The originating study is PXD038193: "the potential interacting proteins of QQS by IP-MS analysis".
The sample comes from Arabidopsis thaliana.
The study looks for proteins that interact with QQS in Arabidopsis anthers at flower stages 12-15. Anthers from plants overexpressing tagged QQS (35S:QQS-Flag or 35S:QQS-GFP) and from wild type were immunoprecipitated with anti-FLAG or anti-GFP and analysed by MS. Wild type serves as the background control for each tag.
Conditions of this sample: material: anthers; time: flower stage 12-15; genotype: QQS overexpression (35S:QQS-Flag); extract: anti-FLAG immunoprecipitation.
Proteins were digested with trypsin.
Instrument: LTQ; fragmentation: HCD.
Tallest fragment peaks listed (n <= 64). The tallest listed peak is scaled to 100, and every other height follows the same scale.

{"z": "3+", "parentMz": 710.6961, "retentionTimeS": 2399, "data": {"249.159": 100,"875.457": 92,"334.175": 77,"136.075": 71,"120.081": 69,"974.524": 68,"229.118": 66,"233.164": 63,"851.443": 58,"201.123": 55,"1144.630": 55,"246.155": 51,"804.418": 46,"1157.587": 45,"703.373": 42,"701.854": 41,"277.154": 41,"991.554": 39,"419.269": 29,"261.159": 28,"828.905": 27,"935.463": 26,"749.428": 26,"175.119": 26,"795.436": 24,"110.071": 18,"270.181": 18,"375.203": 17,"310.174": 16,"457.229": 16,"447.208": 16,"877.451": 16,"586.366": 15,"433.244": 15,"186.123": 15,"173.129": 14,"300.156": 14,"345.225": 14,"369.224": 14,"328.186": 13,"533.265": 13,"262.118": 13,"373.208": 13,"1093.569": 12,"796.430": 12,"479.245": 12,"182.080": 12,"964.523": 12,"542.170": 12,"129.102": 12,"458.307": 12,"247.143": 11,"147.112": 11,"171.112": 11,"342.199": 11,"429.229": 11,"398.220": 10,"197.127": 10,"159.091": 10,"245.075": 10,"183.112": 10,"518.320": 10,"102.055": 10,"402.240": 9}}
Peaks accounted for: 175.119 (y1 +R) | 402.240 (y3 +NI) | 1157.587 (y11) | 828.905 (y15^2+) | 935.463 (y17^2+ +NV) | 261.159 (b2 +LF) | 375.203 (b3 +N) | 233.164 (a2) | 102.055 (immonium E) | 110.071 (immonium H) | 120.081 (immonium F)
Suggested sequence: LFNVTFNHPASNSAVENIR (confidence 65%); or other (confidence 35%)
Observed mass: 2129.066 Da